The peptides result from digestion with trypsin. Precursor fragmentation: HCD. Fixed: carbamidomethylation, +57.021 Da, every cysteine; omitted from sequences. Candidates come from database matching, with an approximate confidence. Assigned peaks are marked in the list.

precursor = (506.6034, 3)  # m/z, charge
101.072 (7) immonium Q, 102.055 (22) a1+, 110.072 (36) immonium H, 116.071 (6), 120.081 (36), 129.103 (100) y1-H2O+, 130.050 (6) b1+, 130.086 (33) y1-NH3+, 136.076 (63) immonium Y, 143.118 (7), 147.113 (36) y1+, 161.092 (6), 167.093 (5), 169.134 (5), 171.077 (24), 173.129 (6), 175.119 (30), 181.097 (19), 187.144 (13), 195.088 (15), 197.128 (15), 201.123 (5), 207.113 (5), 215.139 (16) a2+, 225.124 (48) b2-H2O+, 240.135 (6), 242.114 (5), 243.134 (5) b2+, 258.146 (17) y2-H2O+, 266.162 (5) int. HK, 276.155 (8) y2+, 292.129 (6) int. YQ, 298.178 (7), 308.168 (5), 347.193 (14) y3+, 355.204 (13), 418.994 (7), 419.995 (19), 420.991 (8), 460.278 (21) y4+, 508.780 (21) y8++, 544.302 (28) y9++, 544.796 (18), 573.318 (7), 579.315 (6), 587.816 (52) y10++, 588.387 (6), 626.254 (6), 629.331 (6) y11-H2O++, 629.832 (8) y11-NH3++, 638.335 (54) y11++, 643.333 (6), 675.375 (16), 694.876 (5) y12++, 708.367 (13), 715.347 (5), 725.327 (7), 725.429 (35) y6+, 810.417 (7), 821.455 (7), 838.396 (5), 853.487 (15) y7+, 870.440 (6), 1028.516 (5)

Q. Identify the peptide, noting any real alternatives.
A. {"[Acetyl]-SLTSAYQHKLAEK": "99%"}

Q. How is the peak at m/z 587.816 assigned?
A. Ion: y10++. m/z: 587.816. Corresponds to the last 10 residues (SAYQHKLAEK), charge 2+.

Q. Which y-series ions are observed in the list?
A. y1, y2, y3, y4, y6, y7, y8, y9, y10, y11 and y12.

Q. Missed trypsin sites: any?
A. Yes: after K9 (1 in all).

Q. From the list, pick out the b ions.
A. b1 and b2.